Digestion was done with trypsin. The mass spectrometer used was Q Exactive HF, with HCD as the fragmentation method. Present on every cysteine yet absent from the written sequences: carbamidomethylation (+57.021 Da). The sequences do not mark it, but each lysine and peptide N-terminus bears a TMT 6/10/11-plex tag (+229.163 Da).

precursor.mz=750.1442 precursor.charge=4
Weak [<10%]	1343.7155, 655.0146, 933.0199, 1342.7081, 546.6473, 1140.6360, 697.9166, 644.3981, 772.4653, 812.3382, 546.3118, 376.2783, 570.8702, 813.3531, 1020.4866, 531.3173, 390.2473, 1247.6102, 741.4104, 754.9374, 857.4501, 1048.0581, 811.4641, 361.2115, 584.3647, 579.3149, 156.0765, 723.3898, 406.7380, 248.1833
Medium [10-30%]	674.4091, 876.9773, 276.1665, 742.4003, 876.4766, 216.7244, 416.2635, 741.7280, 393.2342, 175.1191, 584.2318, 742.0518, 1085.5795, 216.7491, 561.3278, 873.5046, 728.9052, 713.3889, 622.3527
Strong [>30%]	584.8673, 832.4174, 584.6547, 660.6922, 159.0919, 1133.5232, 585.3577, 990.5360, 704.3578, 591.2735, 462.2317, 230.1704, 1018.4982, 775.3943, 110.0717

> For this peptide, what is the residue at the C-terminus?
Arginine, written R.

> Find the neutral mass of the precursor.
(m/z − 1.00728) × 4 = 2996.548 Da.

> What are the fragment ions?
imm. H (110.0717), imm. W (159.0919), y1 (175.1191), whole tag (230.1704), y2 (276.1665), b6^3 (390.2473), b1 (393.2342), y4 (462.2317), b10^3 (546.3118), b10^3+i (546.6473), b3 (561.3278), internal PENQD (584.2318), internal KPE (584.3647), b11^3 (584.6547), b6^2 (584.8673), y5 (591.2735), b12^3 (622.3527), b13^3 (660.6922), b4 (674.4091), b8^2 (697.9166), y6 (704.3578), b15^3 (741.7280), b9^2 (754.9374), y7 (775.3943), b5 (811.4641), y8 (832.4174), b11^2 (876.4766), b11^2+i (876.9773), b12^2 (933.0199), b13^2 (990.5360), y9 (1018.4982), y10 (1133.5232)

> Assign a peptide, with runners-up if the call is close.
YPALHKPENQDIDWGALEGETR (confidence 99%)
Another precursor seems to contribute: MGLIQTPDQLR (2+, m/z 750.93): y3 (416.2635), b3 (531.3173), b4 (644.3981), b5 (772.4653), y7 (857.4501), b6 (873.5046), y10 (1140.6360)